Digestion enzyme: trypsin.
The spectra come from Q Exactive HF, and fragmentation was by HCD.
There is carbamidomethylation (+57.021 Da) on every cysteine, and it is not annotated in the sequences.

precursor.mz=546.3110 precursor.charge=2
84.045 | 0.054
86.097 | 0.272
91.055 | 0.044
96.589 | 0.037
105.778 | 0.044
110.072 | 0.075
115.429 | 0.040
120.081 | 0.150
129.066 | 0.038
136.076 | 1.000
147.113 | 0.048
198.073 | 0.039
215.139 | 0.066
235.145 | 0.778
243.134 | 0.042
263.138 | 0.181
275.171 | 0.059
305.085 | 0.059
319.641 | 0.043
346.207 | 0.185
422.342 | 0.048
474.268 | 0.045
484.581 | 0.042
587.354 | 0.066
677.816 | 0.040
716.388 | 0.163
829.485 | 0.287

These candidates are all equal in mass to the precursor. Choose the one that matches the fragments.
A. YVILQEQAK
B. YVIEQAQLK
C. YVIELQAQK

C fits best.

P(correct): 0.99
Marked peaks: 84.045 is imm(E-H2O) | 86.097 is imm(L/I) | 136.076 is imm(Y) | 147.113 is y(1) | 215.139 is int IE-CO | 235.145 is a(2) | 243.134 is int IE | 263.138 is b(2) | 275.171 is y(2) | 346.207 is y(3) | 474.268 is y(4) | 587.354 is y(5) | 716.388 is y(6) | 829.485 is y(7)